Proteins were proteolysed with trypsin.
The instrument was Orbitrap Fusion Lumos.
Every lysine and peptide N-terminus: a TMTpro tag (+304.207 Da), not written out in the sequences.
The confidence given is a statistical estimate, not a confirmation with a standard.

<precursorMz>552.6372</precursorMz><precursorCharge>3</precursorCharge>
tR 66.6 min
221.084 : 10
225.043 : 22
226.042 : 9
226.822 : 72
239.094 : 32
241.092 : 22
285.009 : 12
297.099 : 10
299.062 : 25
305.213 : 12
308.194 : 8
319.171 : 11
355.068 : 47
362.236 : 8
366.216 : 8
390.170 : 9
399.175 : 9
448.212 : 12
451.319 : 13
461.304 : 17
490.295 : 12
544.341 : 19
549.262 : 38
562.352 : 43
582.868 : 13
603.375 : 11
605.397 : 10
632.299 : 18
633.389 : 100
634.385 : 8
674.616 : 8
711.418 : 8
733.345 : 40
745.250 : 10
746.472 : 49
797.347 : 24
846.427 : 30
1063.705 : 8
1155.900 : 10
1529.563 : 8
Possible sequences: {"GVTAIITM[Oxidation]TESGR": "99%"}
Modifications: oxidation on M8 | Molecular formula: C63[13C]7H123N17[15N]2O24S | Precursor mass error: +0.8 ppm | Intensity explained: 54% | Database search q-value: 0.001 | Observed mass: 1654.890 Da | Residues the ladder does not order: T7-M8, S11-R13
Peak assignments: [(305.213, "whole tag"), (319.171, "y3"), (362.236, "b1"), (390.170, "y7-H2O++"), (399.175, "y7++"), (448.212, "y4"), (461.304, "b2"), (544.341, "b3-H2O"), (549.262, "y5"), (562.352, "b3"), (605.397, "a4"), (632.299, "y6-CH4SO"), (633.389, "b4"), (733.345, "y7-CH4SO"), (746.472, "b5"), (797.347, "y7"), (846.427, "y8-CH4SO")]